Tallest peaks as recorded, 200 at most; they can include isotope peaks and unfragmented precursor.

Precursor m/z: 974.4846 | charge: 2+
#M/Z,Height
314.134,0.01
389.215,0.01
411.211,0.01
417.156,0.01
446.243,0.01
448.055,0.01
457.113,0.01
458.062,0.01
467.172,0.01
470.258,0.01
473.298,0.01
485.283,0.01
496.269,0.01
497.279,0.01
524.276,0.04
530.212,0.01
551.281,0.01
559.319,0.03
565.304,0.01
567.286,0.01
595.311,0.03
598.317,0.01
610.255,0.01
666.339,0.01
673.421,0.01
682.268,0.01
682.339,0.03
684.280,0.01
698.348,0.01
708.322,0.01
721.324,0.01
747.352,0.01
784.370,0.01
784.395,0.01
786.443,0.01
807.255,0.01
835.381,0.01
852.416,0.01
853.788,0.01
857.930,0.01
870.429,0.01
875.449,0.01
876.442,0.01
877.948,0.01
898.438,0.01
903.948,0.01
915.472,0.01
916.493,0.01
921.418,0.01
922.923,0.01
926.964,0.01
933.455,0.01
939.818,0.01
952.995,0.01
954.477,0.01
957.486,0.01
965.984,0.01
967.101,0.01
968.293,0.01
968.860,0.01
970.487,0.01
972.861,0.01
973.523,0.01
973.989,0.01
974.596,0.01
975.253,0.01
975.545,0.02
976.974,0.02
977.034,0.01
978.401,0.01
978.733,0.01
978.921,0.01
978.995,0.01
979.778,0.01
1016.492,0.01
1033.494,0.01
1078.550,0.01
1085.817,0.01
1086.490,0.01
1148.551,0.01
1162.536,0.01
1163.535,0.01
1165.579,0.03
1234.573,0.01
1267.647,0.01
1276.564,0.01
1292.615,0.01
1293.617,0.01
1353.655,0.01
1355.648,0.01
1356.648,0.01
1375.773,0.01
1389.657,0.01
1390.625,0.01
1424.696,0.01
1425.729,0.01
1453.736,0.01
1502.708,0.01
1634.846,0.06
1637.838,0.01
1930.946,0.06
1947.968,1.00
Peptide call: PTDPLASTSYENILGGNAK (90%)
Chemical formula: C84H134N22O31
Calculated monoisotopic mass: 1946.9585 Da
Mass error: -2.0 ppm
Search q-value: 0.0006
Protein match: TonB-dependent Receptor Plug Domain (SAMN05444388_10978, A0A1M5S0F2)
Residues: 615-633
Termini: one end was not made by the enzyme
Residues the ladder does not order: P1-T2, P4-L5, G16-K19
Peak identities:
precursor	1947.968
y16	1634.846
b5	524.276
b6	595.311
b7	682.339
y6	559.319
y11	1165.579
y10	1078.550
b9	870.429
precursor-NH3++	965.984
y13	1353.655
b11	1162.536
b9-H2O	852.416
y14	1424.696
b10	1033.494
y8	786.443
b13	1389.657
b12	1276.564
b3	314.134
y4	389.215
y17++	875.449
y5	446.243
y9	915.472
y11-NH3	1148.551
b11 13C	1163.535
int(ENIL)	470.258
b14	1502.708

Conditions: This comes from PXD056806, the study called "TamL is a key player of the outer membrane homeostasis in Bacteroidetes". Species: Flavobacterium johnsoniae. Sample details: medium: CYE medium. Protease used: trypsin. Analysis was carried out on timsTOF Pro.